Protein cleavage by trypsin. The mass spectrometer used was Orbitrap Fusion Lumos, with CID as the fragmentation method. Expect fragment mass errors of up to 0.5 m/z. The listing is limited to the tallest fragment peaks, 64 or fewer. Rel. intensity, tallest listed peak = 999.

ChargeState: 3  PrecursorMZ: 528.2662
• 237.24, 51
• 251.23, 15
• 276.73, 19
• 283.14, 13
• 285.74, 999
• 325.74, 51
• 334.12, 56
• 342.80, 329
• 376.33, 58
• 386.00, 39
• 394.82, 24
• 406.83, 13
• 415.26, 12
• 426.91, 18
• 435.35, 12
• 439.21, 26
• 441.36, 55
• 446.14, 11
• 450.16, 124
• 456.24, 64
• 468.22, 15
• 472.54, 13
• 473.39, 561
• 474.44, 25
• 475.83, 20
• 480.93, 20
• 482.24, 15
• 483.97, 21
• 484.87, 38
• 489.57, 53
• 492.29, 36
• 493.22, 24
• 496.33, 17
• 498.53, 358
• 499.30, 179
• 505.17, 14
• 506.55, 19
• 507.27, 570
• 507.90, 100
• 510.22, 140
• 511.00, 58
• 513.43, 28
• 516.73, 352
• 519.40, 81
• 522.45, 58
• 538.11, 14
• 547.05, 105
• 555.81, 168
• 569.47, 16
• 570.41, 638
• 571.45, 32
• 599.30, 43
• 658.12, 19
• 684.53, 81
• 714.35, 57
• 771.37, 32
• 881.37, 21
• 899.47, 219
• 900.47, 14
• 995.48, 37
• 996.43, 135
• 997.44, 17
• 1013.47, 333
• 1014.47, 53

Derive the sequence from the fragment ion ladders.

For precursor m/z 528.2662 and charge 3+: neutral mass 1581.777 Da.

Reading from the C-terminal end, the y series starts at water plus a proton (19.018):
y1 376.33: +357.31 = K(+229.16)
y2 473.39: +97.06 = P
y3 570.41: +97.02 = P
y4 684.53: +114.12 = N
MH+ minus the last y ion: 898.25 = unidentified residues

b ladder (N-terminus first), start = proton (1.007):
b? 439.21: +438.20 = unidentified residues
b? 599.30: +160.09 = C(+57.02)
b? 714.35: +115.05 = D
b? 771.37: +57.02 = G
b? 899.47: +128.10 = Q
b? 1013.47: +114.00 = N
Taking water and the last b ion from MH+ leaves 551.30 = unidentified residues

Partial sequence: [gap 438.20]C[Carbamidomethyl]DGQNPPK[TMT6plex].

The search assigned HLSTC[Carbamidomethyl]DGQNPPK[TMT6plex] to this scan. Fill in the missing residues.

HLST weighs 438.223, for the gap of 438.20.
Peptide mass: 1581.777 Da (calculated).

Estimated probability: 99%
Explained peaks: 376.33 y1+; 473.39 y2+; 237.24 y2++; 570.41 y3+; 285.74 y3++; 684.53 y4+; 342.80 y4++; 439.21 b4+; 599.30 b5+; 714.35 b6+; 771.37 b7+; 899.47 b8+; 450.16 b8++; 1013.47 b9+; 507.27 b9++; 555.81 b10++; 881.37 b8-H2O+; 441.36 b8-H2O++; 995.48 b9-H2O+; 996.43 b9-NH3+; 498.53 b9-H2O++; 547.05 b10-H2O++; 474.44 y2+ isotope; 571.45 y3+ isotope; 900.47 b8+ isotope; 997.44 b9-NH3+ isotope; 1014.47 b9+ isotope